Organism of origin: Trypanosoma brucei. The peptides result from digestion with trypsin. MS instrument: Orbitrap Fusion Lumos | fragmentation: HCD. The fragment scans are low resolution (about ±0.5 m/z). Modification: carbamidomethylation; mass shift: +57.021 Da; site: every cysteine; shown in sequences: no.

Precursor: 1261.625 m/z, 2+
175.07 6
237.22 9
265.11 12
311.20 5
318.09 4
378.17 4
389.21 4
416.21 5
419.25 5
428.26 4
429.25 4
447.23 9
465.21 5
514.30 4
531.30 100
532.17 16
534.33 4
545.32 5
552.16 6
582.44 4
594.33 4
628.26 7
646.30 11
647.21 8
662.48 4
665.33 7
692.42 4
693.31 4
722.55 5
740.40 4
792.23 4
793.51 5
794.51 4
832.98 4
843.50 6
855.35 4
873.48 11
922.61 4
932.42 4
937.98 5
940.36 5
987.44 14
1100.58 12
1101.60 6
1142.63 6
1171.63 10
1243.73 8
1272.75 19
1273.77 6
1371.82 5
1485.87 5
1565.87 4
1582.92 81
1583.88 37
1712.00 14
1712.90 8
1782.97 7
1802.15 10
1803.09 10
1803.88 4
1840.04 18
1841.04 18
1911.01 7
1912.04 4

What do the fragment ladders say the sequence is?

The precursor's neutral mass is 2521.235 Da, given m/z 1261.625 and charge 2+.

For the y series, read from the C-terminus and start from water plus a proton (19.018):
y1 175.07: +156.05 = R
y? 531.30: +356.23 = a gap, not read here
y? 646.30: +115.00 = D
y? 873.48: +227.18 = perhaps A + R, or K/Q + V, or L/I + N (order unknown)
y? 987.44: +113.96 = N
y? 1100.58: +113.14 = L/I
y? 1171.63: +71.05 = A
y? 1272.75: +101.12 = T
y? 1371.82: +99.07 = V
y? 1485.87: +114.05 = N
y? 1582.92: +97.05 = P
y? 1712.00: +129.08 = E
y? 1782.97: +70.97 = A
y? 1840.04: +57.07 = G
y? 1911.01: +70.97 = A
From: last y ion; to: whole peptide (MH+); difference: 611.23 = a gap, not read here

b series read N-terminus first; origin at a proton (1.007):
b2 265.11: +264.10 = perhaps T + Y (order unknown)
b3 378.17: +113.06 = L/I
b4 465.21: +87.04 = S
b? 740.40: +275.19 = perhaps C(+57.02) + D, or F + K/Q, or K/Q + M(+15.99) (order unknown)
b? 940.36: +199.96 = perhaps A + E, or L/I + S, or T + V (order unknown)

Joining the ladders at b 465.21 and y 1911.01: 147.03 = F

The steps fix <264.10>LSFAGAEPNVTALN<227.18>D<356.23>R, where a mass stands for residues that they leave open. Mass does not tell L from I, so L stands for either.

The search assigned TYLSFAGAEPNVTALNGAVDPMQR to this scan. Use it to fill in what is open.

TY accounts for the 264.10 gap (calc. 264.111).
GAV accounts for the 227.18 gap (calc. 227.127).
PMQ accounts for the 356.23 gap (calc. 356.152).
Peptide mass: 2521.227 Da (calculated).

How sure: confident
Marked peaks:
* 175.07 = y1
* 237.22 = a2
* 265.11 = b2
* 378.17 = b3
* 416.21 = y3-H2O
* 447.23 = b4-H2O
* 465.21 = b4
* 514.30 = y4-NH3
* 531.30 = y4
* 532.17 = y4 isotope
* 594.33 = b5-H2O
* 646.30 = y5
* 665.33 = b6-H2O
* 722.55 = b7-H2O
* 740.40 = b7
* 792.23 = y15++
* 793.51 = b8-H2O
* 855.35 = y8-H2O
* 873.48 = y8
* 922.61 = b9-H2O
* 940.36 = b9
* 987.44 = y9
* 1100.58 = y10
* 1101.60 = y10 isotope
* 1171.63 = y11
* 1272.75 = y12
* 1273.77 = y12 isotope
* 1371.82 = y13
* 1485.87 = y14
* 1565.87 = y15-NH3
* 1582.92 = y15
* 1583.88 = y15 isotope
* 1712.00 = y16
* 1712.90 = y16 isotope
* 1782.97 = y17
* 1840.04 = y18
* 1841.04 = y18 isotope
* 1911.01 = y19
* 1912.04 = y19 isotope